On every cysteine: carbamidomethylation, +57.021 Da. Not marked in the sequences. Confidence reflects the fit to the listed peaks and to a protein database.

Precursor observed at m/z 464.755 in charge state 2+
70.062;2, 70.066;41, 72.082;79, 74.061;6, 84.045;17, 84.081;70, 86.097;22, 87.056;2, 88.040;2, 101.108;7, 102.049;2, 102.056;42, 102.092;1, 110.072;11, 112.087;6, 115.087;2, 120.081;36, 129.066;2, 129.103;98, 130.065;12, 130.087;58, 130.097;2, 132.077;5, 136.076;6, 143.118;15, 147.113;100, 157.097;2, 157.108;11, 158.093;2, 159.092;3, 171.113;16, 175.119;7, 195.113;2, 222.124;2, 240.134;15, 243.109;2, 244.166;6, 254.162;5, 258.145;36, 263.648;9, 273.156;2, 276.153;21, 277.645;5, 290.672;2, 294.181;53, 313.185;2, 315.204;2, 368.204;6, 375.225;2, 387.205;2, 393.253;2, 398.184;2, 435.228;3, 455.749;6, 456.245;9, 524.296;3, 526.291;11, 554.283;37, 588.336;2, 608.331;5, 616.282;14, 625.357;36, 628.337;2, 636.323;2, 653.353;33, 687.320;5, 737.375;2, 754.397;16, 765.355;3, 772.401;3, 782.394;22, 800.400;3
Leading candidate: RPGGWVEK, 99%
Elemental formula: C42H65N13O11; Calculated mass: 927.4926 Da; Explained intensity: 72%; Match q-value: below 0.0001; Source protein: Sodium/potassium-transporting ATPase subunit alpha-1 (Atp1a1, Q8VDN2); Protein's organism: Mus musculus; Observed mass: 927.495 Da; Stretches of unproven order: none
Ions assigned: immonium P = 70.066; immonium V = 72.082; immonium E-H2O = 84.045; immonium K-NH3 = 84.081; immonium K = 101.108; immonium E = 102.056; immonium R-NH3 = 112.087; y1-H2O+ = 129.103; y1-NH3+ = 130.087; y1+ = 147.113; immonium W = 159.092; b2+ = 254.162; y2-H2O+ = 258.145; y2+ = 276.153; b5++ = 277.645; b4+ = 368.204; y3+ = 375.225; internal PGGW = 398.184; parent-H2O++ = 455.749; parent-NH3++ = 456.245; a5+ = 526.291; b5+ = 554.283; a6+ = 625.357; b6-NH3+ = 636.323; b6+ = 653.353; a7+ = 754.397; y7+ = 772.401; b7+ = 782.394

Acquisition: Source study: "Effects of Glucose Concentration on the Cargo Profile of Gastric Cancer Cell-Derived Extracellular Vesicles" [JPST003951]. Sample: Mus musculus. Digestion enzyme: trypsin. Instrument of acquisition: Q Exactive.